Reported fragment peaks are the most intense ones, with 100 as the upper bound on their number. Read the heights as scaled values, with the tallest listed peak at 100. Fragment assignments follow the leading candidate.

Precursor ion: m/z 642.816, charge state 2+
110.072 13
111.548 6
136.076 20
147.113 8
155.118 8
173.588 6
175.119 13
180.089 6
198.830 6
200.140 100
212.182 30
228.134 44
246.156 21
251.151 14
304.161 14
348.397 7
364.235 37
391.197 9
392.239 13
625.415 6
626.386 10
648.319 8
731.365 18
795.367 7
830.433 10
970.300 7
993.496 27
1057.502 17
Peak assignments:
m/z 175.119: y1
m/z 304.161: y2
m/z 795.367: y6
m/z 1057.502: y8
m/z 228.134: b2
m/z 391.197: b3
m/z 731.365: y6-CH4SO
m/z 830.433: y7-CH4SO
m/z 993.496: y8-CH4SO
m/z 200.140: a2
m/z 136.076: immonium Y
ID: NIYVM(ox)SKEER
Estimated probability: 99%
PTMs: oxidation on M5
Chemical formula: C54H89N15O19S
Bonds covered: 5 of 9
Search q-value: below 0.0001
Taxon: Bacillus subtilis
Order not fixed by the main ion series: N1-I2, M5-E8

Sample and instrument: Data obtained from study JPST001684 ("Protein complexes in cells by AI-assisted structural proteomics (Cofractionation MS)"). Material from Bacillus subtilis subsp. subtilis str. 168 was analysed. The digestion used trypsin. These spectra were measured on Q Exactive.